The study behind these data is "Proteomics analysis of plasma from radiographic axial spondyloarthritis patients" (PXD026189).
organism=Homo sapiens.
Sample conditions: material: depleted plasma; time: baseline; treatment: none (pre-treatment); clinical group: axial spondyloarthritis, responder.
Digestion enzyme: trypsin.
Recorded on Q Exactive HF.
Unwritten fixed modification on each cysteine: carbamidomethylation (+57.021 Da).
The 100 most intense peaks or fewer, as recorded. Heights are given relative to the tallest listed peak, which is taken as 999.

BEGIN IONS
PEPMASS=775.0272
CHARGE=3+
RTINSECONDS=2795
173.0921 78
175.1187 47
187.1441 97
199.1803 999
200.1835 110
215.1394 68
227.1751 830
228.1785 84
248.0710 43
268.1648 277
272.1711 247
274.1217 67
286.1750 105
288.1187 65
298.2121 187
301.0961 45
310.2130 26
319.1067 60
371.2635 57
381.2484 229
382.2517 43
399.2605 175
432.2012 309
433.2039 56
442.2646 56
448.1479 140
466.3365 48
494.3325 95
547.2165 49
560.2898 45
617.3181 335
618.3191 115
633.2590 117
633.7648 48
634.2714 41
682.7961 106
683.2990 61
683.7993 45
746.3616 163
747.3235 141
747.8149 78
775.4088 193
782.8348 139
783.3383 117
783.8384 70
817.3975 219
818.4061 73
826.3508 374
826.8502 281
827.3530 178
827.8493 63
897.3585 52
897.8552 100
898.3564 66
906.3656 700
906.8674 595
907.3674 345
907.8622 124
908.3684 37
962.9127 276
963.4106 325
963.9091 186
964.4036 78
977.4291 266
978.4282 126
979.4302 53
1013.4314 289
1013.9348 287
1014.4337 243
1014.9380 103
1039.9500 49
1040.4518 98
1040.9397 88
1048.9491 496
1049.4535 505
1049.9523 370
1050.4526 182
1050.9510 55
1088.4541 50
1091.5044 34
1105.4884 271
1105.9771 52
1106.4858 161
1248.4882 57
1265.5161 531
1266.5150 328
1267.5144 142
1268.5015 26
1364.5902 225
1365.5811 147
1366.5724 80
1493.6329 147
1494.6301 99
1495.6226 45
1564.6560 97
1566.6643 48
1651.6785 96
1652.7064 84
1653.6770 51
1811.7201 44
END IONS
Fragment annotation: 173.09 = int AT | 175.12 = y1 | 187.14 = int TL-CO | 199.18 = a2 | 200.18 = a2+i | 215.14 = int TL | 227.18 = b2 | 228.18 = b2+i | 248.07 = int CS | 268.16 = int LAT-H2O | 272.17 = y2 | 274.12 = int LC | 286.18 = int LAT | 288.12 = int SAE | 298.21 = b3 | 301.10 = int CSA-H2O | 319.11 = int CSA | 371.26 = a4 | 381.25 = b4-H2O | 382.25 = b4-H2O+i | 399.26 = b4 | 432.20 = y3 | 433.20 = y3+i | 448.15 = int CSAE | 494.33 = b5-H2O | 560.29 = y4 | 617.32 = y5 | 618.32 = y5+i | 633.26 = y10²⁺ | 633.76 = y10²⁺+i | 634.27 = y10²⁺+2i | 682.80 = y11²⁺ | 683.30 = y11²⁺+i | 683.80 = y11²⁺+2i | 746.36 = y6 | 747.32 = y12²⁺ | 782.83 = y13²⁺ | 783.34 = y13²⁺+i | 783.84 = y13²⁺+2i | 817.40 = y7 | 818.41 = y7+i | 826.35 = y14²⁺ | 826.85 = y14²⁺+i | 827.35 = y14²⁺+2i | 827.85 = y14²⁺+3i | 897.36 = y15-H2O²⁺ | 897.86 = y15-NH3²⁺ | 898.36 = y15-NH3²⁺+i | 906.37 = y15²⁺ | 906.87 = y15²⁺+i | 907.37 = y15²⁺+2i | 907.86 = y15²⁺+3i | 962.91 = y16²⁺ | 963.41 = y16²⁺+i | 963.91 = y16²⁺+2i | 964.40 = y16²⁺+3i | 977.43 = y8 | 978.43 = y8+i | 979.43 = y8+2i | 1013.43 = y17²⁺ | 1013.93 = y17²⁺+i | 1014.43 = y17²⁺+2i | 1014.94 = y17²⁺+3i | 1039.95 = y18-H2O²⁺ | 1040.45 = y18-H2O²⁺+i | 1048.95 = y18²⁺ | 1049.45 = y18²⁺+i | 1049.95 = y18²⁺+2i | 1050.45 = y18²⁺+3i | 1088.45 = y9-NH3 | 1105.49 = y9 | 1106.49 = y9+i | 1248.49 = y10-NH3 | 1265.52 = y10 | 1266.52 = y10+i | 1267.51 = y10+2i | 1364.59 = y11 | 1493.63 = y12 | 1494.63 = y12+i | 1495.62 = y12+2i | 1564.66 = y13 | 1651.68 = y14 | 1811.72 = y15
Assignment: LLATLCSAEVCQCAEGKCPR
Match probability: 99%
Modifications: only the fixed ones
Calculated mass: 2322.0589 Da
Mass error: +0.4 ppm
Share of listed intensity explained: 93%
Observed mass: 2322.060 Da